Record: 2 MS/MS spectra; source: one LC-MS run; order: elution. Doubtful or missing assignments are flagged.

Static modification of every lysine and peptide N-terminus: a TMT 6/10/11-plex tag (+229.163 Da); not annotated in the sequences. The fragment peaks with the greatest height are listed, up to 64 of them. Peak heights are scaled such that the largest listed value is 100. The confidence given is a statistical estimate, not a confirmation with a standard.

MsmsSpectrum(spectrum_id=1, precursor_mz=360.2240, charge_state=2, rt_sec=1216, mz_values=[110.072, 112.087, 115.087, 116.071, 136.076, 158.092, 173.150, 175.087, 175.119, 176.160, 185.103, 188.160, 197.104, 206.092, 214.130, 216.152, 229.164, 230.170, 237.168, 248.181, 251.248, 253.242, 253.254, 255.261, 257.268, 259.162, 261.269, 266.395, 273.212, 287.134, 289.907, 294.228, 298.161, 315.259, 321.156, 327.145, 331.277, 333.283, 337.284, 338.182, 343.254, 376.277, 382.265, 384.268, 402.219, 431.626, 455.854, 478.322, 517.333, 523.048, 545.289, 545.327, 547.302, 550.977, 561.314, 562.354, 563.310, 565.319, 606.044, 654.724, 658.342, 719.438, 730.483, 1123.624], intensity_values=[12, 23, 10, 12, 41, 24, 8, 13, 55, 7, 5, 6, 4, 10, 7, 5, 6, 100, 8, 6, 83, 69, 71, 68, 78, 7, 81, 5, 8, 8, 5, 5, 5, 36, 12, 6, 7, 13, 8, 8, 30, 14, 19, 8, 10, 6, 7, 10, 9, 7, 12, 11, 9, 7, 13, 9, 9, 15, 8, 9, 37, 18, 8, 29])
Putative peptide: no reliable match

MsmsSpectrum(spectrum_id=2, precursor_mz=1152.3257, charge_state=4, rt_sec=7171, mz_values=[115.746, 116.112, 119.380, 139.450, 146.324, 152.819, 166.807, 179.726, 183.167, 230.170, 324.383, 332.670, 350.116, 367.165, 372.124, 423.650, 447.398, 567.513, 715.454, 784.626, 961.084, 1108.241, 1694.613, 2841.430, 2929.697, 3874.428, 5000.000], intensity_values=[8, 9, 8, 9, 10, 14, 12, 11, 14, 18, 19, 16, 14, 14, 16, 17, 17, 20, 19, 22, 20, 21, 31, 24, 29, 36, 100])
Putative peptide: not identified

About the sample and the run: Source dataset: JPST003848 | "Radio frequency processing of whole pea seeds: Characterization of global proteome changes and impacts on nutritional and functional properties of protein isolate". Derived from Lathyrus oleraceus subsp. oleraceus. Experimental condition: material: seed protein isolate. The proteins had been digested by trypsin. Measured on Q Exactive.